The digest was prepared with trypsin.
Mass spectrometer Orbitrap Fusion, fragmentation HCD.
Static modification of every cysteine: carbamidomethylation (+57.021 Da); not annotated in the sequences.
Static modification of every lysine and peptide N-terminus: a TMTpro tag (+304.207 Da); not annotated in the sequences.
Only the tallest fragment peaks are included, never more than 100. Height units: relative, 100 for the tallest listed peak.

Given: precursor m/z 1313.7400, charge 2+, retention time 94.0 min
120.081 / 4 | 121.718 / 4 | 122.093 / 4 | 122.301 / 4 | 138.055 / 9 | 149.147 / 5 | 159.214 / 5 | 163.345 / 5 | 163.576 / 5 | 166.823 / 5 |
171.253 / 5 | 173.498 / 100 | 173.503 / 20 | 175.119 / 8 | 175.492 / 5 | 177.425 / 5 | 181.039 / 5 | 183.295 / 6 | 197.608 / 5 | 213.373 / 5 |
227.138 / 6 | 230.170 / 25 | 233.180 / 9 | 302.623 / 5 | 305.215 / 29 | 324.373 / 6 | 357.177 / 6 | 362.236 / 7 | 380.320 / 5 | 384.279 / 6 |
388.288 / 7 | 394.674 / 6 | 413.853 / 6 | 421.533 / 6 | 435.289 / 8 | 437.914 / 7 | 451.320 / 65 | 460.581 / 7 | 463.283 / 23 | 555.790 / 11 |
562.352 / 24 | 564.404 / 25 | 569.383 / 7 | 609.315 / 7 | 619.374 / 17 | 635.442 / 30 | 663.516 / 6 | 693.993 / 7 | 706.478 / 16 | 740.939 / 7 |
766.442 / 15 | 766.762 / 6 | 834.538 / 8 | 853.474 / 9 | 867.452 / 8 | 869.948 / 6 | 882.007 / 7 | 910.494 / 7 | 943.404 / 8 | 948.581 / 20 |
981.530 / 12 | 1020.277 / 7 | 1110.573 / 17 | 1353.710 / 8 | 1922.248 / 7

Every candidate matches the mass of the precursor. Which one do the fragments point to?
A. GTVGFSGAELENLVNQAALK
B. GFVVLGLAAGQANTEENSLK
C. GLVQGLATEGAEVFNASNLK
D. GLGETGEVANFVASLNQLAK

A, peptide GTVGFSGAELENLVNQAALK.

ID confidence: confident
Identified fragments:
ion	m/z
y1	451.32
y2	564.40
y3	635.44
y4	706.48
y5	834.54
y6	948.58
b1	362.24
b2	463.28
b3	562.35
b4	619.37
b5	766.44
b6	853.47
b7	910.49
b8	981.53
b9	1110.57
a2	435.29
internal LEN	357.18
imm. F	120.08
cleaved tag	305.22